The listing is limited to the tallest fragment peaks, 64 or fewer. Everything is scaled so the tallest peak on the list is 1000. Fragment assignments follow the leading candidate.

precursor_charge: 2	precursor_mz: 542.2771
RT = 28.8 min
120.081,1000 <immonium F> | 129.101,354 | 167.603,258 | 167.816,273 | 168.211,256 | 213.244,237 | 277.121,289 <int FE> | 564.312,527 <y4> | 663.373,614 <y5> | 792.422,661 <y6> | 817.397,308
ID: GSFEVEFIR
Chance of being right: 0.90
Elemental formula: C50H74N12O15
Calculated monoisotopic mass: 1082.5397 Da
Precursor mass error: -0.0 ppm
Intensity explained: 65%
Protein's organism: Eubacterium maltosivorans
Neutral mass: 1082.540 Da
Order not fixed by the main ion series: G1-F3, E6-R9

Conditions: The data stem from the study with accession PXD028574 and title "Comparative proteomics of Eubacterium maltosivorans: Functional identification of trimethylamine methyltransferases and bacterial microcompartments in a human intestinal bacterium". Sample origin: Eubacterium maltosivorans. The sample: material: cells; medium: basal medium with 2.5 g/L peptone and 2.5 g/L yeast extract; treatment: carnitine; dose: 20 mM; time: late exponential phase. Peptides were produced with trypsin as the protease. The spectra come from Orbitrap Exploris 480, and fragmentation was by HCD.